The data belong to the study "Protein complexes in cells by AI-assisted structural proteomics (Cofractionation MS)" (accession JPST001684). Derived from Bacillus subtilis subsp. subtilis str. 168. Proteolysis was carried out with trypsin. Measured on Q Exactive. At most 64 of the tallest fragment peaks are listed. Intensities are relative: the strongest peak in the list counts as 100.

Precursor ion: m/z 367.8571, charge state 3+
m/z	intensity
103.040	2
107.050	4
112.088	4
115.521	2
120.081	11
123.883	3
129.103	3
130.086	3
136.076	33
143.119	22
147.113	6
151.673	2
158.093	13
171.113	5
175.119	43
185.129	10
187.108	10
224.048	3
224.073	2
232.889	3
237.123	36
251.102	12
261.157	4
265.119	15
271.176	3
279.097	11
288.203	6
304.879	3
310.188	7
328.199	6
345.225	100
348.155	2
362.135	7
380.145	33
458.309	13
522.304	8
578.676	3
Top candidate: TYDYTIGIR (prob. 0.99)
Modified residues: none
Molecular formula: C50H76N12O16
Error: -0.7 ppm
Intensity explained: 80%
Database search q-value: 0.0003
Neutral mass: 1100.549 Da
Residues whose order the peaks leave open: T1-Y2, Y4-T5
Labelled peaks:
103.040	2	?
107.050	4	?
112.088	4	immonium R-NH3
115.521	2	?
120.081	11	?
123.883	3	?
129.103	3	?
130.086	3	?
136.076	33	immonium Y
143.119	22	int(IG-CO)
147.113	6	?
151.673	2	?
158.093	13	y1-NH3
171.113	5	int(IG)
175.119	43	y1
185.129	10	?
187.108	10	?
224.048	3	?
224.073	2	?
232.889	3	?
237.123	36	a2
251.102	12	int(YD-CO)
261.157	4	?
265.119	15	b2
271.176	3	y2-NH3
279.097	11	int(YD)
288.203	6	y2
304.879	3	?
310.188	7	?
328.199	6	y3-NH3
345.225	100	y3
348.155	2	?
362.135	7	b3-H2O
380.145	33	b3
458.309	13	y4
522.304	8	?
578.676	3	?